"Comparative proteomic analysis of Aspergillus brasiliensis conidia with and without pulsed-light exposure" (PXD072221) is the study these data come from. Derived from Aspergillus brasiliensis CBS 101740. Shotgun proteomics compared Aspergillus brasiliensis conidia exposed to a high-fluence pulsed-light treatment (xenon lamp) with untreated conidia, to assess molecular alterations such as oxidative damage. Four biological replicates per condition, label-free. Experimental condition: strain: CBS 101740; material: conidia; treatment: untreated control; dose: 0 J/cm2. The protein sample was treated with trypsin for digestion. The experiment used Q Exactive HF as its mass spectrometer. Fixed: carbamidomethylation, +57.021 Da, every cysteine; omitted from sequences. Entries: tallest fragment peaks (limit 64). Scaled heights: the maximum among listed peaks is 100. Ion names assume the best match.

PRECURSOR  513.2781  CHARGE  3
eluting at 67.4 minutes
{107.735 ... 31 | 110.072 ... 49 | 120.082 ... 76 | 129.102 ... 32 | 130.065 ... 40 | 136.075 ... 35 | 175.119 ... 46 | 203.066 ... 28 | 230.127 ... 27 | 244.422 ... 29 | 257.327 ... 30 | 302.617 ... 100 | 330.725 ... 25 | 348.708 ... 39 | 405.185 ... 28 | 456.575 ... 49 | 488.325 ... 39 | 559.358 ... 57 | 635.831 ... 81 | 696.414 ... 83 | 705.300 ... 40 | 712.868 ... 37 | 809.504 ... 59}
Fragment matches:
| m/z | ion |
|---|---|
| 696.414 | y6 |
| 635.831 | y11(2+) |
| 809.504 | y7 |
| 559.358 | y5 |
| 456.575 | y12(3+) |
| 110.072 | immonium H |
| 175.119 | y1 |
| 488.325 | y4 |
| 348.708 | y6(2+) |
| 712.868 | y13(2+) |
| 203.066 | internal SD |
Peptide call: IGPSDQMLHALLSR - 99%
PTMs: none
Elemental formula: C66H112N20O20S
Theoretical neutral mass: 1536.8082 Da
Precursor error: +2.7 ppm
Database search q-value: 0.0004
From protein: Uncharacterized protein (ASPBRDRAFT_129606, A0A1L9UDM2)
Protein's organism: Aspergillus brasiliensis
Observed mass: 1536.812 Da